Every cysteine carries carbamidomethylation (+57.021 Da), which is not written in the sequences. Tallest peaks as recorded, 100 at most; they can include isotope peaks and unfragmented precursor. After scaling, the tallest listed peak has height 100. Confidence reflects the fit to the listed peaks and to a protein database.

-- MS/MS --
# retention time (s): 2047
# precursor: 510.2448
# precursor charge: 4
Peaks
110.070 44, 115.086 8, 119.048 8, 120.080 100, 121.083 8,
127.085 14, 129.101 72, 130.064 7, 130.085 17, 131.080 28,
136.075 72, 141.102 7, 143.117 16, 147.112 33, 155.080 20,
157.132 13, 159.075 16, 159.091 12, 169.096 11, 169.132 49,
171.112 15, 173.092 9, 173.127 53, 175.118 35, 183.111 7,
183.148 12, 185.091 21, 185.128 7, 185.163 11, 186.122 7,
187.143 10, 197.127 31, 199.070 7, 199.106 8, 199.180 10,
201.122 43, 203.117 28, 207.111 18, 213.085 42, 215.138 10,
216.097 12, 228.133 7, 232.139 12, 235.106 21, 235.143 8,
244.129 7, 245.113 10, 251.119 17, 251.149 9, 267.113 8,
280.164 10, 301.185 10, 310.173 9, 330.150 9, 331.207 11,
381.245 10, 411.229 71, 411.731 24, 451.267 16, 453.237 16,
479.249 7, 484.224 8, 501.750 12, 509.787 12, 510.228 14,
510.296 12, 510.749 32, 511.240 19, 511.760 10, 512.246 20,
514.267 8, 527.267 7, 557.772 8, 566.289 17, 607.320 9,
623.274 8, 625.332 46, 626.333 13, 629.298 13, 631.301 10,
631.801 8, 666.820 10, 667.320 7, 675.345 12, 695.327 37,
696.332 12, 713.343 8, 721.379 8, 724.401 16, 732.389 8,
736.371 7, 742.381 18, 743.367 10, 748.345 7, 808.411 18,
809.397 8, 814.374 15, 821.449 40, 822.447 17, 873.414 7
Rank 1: SAGPVMYAFGDKTWTGHGR, 0.99
Mods: none
Formula: C91H132N26O26S
Monoisotopic mass: 2036.9527 Da
Precursor error: -1.3 ppm
Intensity explained: 25%
Bonds covered: 10 of 18
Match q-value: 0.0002
Order not shown by the fragments: S1-A2, P4-M6, G10-T13, T15-H17
Identified fragments:
- y1, 175.12
- y2, 232.14
- y5, 527.27
- y6, 713.34
- y10^2+, 557.77
- y11^2+, 631.30
- y12^2+, 666.82
- y13^2+, 748.35
- b2, 159.08
- b3, 216.10
- y6-18, 695.33
- a2, 131.08
- immonium H, 110.07
- immonium F, 120.08
- immonium Y, 136.08
- immonium W, 159.09
- immonium F isotope, 121.08
- y11^2+ isotope, 631.80
- y12^2+ isotope, 667.32
- y6-18 isotope, 696.33

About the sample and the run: Experimental condition: organism: human gut metagenome; material: feces (ex vivo cultured gut microbiota). The digest was prepared with trypsin. Mass spectrometer: Orbitrap Exploris 480. Fragmentation method: HCD.